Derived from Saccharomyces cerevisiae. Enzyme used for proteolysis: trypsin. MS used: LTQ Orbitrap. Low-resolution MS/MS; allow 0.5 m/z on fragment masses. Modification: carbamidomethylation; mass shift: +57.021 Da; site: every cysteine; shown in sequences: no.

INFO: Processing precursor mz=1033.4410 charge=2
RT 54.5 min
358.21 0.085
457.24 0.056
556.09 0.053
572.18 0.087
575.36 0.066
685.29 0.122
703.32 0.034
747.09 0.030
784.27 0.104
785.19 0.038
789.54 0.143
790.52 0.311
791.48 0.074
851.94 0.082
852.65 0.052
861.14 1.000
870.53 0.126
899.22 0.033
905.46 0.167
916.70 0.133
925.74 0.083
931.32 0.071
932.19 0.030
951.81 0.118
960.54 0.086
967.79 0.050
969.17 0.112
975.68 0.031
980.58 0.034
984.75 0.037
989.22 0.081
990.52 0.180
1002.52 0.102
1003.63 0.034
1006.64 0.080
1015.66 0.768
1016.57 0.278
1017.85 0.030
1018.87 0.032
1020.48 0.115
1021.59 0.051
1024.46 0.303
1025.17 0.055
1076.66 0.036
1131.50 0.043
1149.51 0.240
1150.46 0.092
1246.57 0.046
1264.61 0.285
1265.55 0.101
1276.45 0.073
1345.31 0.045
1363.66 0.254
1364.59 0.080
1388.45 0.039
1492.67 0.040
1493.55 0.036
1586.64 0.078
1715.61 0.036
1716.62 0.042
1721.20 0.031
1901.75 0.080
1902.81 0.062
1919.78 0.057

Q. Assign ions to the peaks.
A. y(5)+ at 575.36, y(7)+ +SK at 790.52, y(8)+ +D at 905.46, y(9)+ +D at 1020.48, y(10)+ +E at 1149.51, y(11)+ +D at 1264.61, y(12)+ +V at 1363.66, y(13)+ +E at 1492.67, y(13)++ at 747.09, y(15)++ +PM at 861.14, y(16)++ +E at 925.74, y(17)++ +S at 969.17, b(6)+ at 703.32, b(11)+ at 1276.45, b(17)+ at 1919.78, y(9)-H2O+ at 1002.52, y(10)-H2O+ at 1131.50, y(11)-H2O+ at 1246.57, y(15)-H2O++ at 851.94, y(16)-H2O++ at 916.70, b(6)-H2O+ at 685.29, b(7)-H2O+ at 784.27, b(14)-H2O+ at 1586.64, b(15)-H2O+ at 1715.61, b(15)-NH3+ at 1716.62, b(17)-H2O+ at 1901.75, p-H2O++ at 1024.46, b(7)-H2O+ iso1 at 785.19, y(7)+ iso1 at 791.48, y(9)-H2O+ iso1 at 1003.63, y(9)+ iso1 at 1021.59, y(10)+ iso1 at 1150.46, y(11)+ iso1 at 1265.55, y(12)+ iso1 at 1364.59, y(13)+ iso1 at 1493.55

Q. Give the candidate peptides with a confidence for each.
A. ESEPMEVDEDDSKIEADK
Posterior probability: 0.99